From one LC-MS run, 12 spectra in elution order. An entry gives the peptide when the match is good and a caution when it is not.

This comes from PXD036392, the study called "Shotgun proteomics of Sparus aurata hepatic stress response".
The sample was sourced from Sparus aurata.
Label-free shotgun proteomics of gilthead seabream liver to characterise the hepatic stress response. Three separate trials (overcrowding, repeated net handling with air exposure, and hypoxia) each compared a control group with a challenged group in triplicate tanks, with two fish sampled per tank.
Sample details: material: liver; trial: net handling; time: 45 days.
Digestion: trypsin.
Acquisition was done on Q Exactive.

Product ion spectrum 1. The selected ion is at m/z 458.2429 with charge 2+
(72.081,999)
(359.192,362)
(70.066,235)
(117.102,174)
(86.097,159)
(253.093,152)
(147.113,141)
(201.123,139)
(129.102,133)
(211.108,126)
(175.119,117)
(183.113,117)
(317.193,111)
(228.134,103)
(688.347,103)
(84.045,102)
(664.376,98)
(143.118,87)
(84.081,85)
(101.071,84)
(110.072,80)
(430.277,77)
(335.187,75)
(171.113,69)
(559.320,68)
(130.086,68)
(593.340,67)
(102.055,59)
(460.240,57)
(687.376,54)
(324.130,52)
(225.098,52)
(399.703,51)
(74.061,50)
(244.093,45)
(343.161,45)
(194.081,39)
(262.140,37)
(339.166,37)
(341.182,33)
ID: VQDLTPDK 0.99
Backbone bonds with an ion: 6 of 7; Source protein: Aspartate--tRNA ligase, cytoplasmic (DARS1, A0A671XKG4)
Labelled peaks: 72.081: immonium V, 359.192: y3, 70.066: immonium P, 86.097: immonium L/I, 147.113: y1, 129.102: y1-H2O, 211.108: b2-NH3, 228.134: b2, 688.347: y6, 84.045: immonium Q-NH3, 84.081: immonium K-NH3, 101.071: immonium Q, 130.086: y1-NH3, 460.240: y4, 399.703: y7-H2O 2+, 74.061: immonium T, 244.093: int QD, 343.161: b3, 262.140: y2, 341.182: y3-H2O

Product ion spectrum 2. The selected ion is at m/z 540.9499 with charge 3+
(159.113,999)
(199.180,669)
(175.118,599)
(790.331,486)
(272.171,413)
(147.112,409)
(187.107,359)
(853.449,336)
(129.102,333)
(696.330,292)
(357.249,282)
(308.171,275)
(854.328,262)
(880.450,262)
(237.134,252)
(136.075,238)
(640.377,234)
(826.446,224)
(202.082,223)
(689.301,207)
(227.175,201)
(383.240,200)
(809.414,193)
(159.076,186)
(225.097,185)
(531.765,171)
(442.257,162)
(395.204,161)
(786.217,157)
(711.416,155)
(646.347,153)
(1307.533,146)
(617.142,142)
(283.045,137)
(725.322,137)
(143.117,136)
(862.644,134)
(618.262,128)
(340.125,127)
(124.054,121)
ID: SVAVHSDVDASAVHVK 0.90
Backbone bonds with an ion: 7 of 15; Source protein: Propionyl-CoA carboxylase alpha chain, mitochondrial (PCCA, A0A671W3Z5)
Labelled peaks: 159.113: a2, 147.112: y1, 187.107: b2, 129.102: y1-H2O, 696.330: b7, 308.171: int AVH, 640.377: y6, 826.446: y8, 383.240: y3, 809.414: y8-NH3, 395.204: int AVHS, 711.416: y7, 340.125: int HSD

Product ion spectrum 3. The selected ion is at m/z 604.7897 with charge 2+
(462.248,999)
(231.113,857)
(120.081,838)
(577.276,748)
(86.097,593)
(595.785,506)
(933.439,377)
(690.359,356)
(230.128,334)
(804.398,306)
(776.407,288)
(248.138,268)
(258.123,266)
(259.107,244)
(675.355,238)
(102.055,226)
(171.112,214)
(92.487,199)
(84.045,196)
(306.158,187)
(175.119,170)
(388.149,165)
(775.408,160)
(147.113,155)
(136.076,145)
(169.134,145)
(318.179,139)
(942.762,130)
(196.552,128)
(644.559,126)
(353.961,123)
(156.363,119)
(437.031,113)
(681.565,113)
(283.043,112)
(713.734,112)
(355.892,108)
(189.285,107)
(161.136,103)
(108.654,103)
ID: QFENLDGVMR 0.99
Backbone bonds with an ion: 7 of 9; Source protein: Formimidoyltransferase-cyclodeaminase (FTCD, A0A671YZ77)
Labelled peaks: 462.248: y4, 120.081: immonium F, 577.276: y5, 86.097: immonium L/I, 595.785: p-H2O 2+, 933.439: y8, 690.359: y6, 804.398: y7, 248.138: a2, 258.123: b2-H2O, 259.107: b2-NH3, 102.055: immonium E, 84.045: immonium E-H2O, 306.158: y2, 175.119: y1, 388.149: b3-NH3

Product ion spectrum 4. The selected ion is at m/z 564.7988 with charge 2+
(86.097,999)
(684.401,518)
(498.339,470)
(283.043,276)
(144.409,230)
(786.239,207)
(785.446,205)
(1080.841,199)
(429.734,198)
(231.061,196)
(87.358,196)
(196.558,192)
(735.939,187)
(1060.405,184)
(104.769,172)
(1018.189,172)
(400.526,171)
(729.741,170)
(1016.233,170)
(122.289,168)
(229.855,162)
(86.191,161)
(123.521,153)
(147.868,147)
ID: DDLTGEPLIR 0.90
Backbone bonds with an ion: 4 of 9; Source protein: Adenylate kinase 2, mitochondrial (AK2, A0A671XBJ9)
Labelled peaks: 86.097: immonium L/I, 684.401: y6, 498.339: y4, 785.446: y7, 231.061: b2

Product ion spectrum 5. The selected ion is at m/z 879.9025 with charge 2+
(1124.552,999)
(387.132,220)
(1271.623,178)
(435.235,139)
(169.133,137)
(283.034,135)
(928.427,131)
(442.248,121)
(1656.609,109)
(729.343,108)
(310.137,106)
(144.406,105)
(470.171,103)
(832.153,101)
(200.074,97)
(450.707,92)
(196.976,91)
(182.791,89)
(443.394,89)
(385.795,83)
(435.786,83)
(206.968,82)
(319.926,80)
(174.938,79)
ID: C(cam)PETFPVAQMYPYR 0.90
Backbone bonds with an ion: 6 of 13; Source protein: Zgc:158868 (zgc:158868, A0A671Y4L5)
Labelled peaks: 1124.552: y9, 387.132: b3, 1271.623: y10, 435.235: y3, 928.427: y7, 729.343: y5, 470.171: b4-H2O

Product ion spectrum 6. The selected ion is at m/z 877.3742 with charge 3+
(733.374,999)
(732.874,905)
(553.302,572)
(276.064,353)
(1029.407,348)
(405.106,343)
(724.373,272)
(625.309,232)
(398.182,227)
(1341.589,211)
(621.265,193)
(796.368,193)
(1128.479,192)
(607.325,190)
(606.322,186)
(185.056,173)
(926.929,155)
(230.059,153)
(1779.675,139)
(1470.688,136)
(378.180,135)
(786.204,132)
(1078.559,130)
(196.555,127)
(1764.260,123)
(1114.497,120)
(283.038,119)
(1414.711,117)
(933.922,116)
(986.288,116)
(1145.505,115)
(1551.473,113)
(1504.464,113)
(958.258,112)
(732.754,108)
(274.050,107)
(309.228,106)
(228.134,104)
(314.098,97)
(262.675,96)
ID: C(cam)DEM(ox)GGIPYHINVVNYMNEC(cam)AK 0.90
Backbone bonds with an ion: 8 of 21; Source protein: Uncharacterized oxidoreductase YjmC-like (LOC115587339, A0A671UD72)
Labelled peaks: 276.064: b2, 1029.407: y8, 405.106: b3, 724.373: int PYHINV, 625.309: int PYHIN, 398.182: int PYH, 1341.589: y11, 621.265: y5, 796.368: y13 2+, 1128.479: y9, 378.180: y3, 228.134: int GGI

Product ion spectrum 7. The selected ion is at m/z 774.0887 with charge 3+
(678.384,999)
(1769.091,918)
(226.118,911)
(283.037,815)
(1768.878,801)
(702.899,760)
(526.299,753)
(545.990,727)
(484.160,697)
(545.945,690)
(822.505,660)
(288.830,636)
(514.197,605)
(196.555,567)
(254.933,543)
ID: LANQVIYYPQGNVAELSITVK 0.60
Labelled peaks: 678.384: y13 2+, 526.299: b5

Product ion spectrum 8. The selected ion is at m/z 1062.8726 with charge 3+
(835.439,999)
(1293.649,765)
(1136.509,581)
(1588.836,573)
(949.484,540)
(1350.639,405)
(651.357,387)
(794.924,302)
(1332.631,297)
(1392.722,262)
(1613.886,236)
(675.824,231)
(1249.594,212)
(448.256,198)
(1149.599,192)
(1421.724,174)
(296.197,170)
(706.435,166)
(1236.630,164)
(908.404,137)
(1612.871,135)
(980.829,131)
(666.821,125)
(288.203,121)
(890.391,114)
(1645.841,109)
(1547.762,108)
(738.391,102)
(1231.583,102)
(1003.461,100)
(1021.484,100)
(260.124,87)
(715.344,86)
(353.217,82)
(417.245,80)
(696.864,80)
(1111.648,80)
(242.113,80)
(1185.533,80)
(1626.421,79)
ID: FTPPPGVTEDDLDLTPVVGSSLNPSPHELR 0.90
Backbone bonds with an ion: 11 of 29; Source protein: Cytochrome P450 2K1-like (LOC115575209, A0A671X131)
Labelled peaks: 835.439: y7, 1293.649: y12, 1588.836: y15, 949.484: y8, 651.357: y5, 794.924: y15 2+, 1392.722: y13, 448.256: int PPPGV, 1149.599: y10, 296.197: int PVV, 1236.630: y11, 288.203: y2, 738.391: y6, 353.217: int PVVG, 417.245: y3, 696.864: y13 2+

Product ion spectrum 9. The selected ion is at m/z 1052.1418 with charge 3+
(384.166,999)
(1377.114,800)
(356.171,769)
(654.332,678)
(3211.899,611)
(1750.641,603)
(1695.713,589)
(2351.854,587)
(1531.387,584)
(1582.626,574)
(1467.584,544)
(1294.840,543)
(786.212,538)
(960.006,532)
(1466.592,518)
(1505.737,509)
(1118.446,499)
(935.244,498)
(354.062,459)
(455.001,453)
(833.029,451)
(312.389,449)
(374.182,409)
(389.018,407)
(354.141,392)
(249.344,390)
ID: GGTWPSAYLSVQNVIDC(cam)GGAGSC(cam)YGGDHLR 0.60
Labelled peaks: 384.166: b4-H2O, 1377.114: y26 2+, 654.332: y6, 1467.584: y14 M+1, 1466.592: y14

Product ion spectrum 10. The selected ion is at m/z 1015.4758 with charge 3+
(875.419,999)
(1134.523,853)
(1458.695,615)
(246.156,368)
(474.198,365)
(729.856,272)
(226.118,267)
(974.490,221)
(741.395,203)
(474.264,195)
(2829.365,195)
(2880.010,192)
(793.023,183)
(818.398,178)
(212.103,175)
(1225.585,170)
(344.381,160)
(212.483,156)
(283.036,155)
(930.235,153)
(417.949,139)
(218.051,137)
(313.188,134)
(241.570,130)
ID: LAQEWLGEDAPNFDPAGVC(cam)VGSQEVEAR 0.90
Backbone bonds with an ion: 9 of 27; Source protein: Nicotinate-nucleotide pyrophosphorylase [carboxylating] (QPRT, A0A671TKI3)
Labelled peaks: 875.419: y8, 1134.523: y10, 1458.695: y14, 246.156: y2, 474.198: int PNFD, 729.856: y14 2+, 226.118: int PAG, 974.490: y9, 741.395: b6, 474.264: y4, 818.398: y7, 212.103: int PN, 313.188: b3

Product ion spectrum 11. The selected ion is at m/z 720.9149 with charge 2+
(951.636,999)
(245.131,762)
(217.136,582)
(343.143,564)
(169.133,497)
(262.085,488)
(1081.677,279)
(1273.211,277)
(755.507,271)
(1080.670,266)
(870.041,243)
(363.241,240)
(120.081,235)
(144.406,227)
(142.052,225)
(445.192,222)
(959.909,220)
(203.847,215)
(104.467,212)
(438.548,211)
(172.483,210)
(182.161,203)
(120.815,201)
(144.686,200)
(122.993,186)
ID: C(cam)TVEPVAGLLLLR 0.90
Backbone bonds with an ion: 4 of 12; Source protein: Desmoplakin (DSP, A0A671Y523)
Labelled peaks: 951.636: y9, 343.143: b3-H2O, 262.085: b2, 1081.677: y10 M+1, 755.507: y7, 1080.670: y10

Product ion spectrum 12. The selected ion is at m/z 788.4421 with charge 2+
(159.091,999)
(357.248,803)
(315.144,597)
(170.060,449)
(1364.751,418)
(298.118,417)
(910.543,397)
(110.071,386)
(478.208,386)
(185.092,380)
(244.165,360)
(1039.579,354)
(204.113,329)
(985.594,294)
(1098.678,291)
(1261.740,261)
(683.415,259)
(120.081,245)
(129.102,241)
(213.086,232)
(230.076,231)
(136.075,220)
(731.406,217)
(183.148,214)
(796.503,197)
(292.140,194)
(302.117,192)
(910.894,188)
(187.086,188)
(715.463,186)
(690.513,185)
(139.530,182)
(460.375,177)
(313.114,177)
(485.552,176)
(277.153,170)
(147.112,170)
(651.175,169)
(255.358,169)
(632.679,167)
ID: WQYITLVESVPLK 0.90
Backbone bonds with an ion: 5 of 12; Source protein: CXXC motif containing zinc binding protein (CZIB, A0A671UP49)
Labelled peaks: 159.091: immonium W, 357.248: y3, 315.144: b2, 298.118: b2-NH3, 478.208: b3, 985.594: y9, 1098.678: y10, 1261.740: y11, 129.102: y1-H2O, 136.075: immonium Y, 147.112: y1